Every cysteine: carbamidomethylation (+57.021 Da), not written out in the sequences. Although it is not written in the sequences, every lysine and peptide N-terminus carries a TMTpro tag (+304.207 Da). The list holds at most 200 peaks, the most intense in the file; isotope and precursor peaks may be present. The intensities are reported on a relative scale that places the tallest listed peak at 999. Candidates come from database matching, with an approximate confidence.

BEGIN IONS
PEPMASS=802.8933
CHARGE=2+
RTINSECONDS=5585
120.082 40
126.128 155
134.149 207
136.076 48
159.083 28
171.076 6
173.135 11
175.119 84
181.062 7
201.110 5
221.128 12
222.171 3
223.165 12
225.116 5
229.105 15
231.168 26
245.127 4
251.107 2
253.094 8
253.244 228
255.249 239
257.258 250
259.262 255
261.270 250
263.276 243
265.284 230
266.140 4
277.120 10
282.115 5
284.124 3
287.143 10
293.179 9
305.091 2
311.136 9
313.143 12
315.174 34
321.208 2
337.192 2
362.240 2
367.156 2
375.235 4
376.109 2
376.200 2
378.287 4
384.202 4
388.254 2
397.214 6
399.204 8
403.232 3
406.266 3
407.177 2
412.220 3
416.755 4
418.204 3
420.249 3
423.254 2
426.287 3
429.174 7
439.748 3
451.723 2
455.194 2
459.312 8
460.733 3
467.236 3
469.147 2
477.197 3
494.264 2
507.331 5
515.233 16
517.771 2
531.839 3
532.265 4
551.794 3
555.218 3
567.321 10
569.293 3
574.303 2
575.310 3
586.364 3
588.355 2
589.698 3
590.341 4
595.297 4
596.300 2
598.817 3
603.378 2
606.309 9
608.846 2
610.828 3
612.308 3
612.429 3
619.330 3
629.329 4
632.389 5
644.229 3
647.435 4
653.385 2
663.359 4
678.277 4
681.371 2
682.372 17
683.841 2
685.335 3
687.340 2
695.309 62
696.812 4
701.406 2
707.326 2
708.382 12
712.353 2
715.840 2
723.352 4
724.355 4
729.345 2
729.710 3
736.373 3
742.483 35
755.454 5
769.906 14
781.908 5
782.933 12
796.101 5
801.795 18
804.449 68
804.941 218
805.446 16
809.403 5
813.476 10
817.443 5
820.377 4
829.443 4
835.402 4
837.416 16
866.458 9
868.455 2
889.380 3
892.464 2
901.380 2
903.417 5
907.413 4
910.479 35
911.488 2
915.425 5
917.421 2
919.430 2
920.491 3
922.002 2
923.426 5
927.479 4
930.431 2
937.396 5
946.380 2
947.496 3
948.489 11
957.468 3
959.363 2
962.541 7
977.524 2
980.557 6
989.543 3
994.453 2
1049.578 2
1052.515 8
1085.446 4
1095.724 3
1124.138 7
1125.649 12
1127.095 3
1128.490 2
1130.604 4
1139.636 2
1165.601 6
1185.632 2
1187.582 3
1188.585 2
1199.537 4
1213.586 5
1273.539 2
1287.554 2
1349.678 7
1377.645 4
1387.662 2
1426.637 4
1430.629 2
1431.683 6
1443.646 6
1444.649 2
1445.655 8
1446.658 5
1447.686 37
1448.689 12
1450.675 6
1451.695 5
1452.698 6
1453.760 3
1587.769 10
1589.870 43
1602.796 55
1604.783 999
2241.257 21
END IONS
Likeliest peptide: TFELDYNQDR - 0.90
Modified residues: only the fixed ones
Chemical formula: C64[13C]7H106N16[15N]2O24
Monoisotopic mass: 1603.7803 Da
Precursor error: -5.1 ppm
Explained intensity: 36%
Bonds covered: 5 of 9
Observed mass: 1603.772 Da
Ion assignments: 120.082 [immonium F], 126.128 [tag reporter], 134.149 [tag reporter], 136.076 [immonium Y], 175.119 [y1], 406.266 [b1], 418.204 [y3], 678.277 [y5-NH3], 682.372 [b3], 695.309 [y5], 892.464 [b5-H2O], 910.479 [b5], 911.488 [b5 M+1], 923.426 [y7], 1187.582 [b7], 1188.585 [b7 M+1], 1199.537 [y9], 1604.783 [prec]

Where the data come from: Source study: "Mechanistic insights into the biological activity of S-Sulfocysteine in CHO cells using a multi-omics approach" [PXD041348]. The material is from Cricetulus griseus. Recorded for this sample: run type: fraction series; strain: CHO-K1 GS; material: cells; extract: tryptic peptides, high pH reversed-phase fraction; fraction: fraction 2. The proteins were cleaved with trypsin. Source instrument: timsTOF Pro.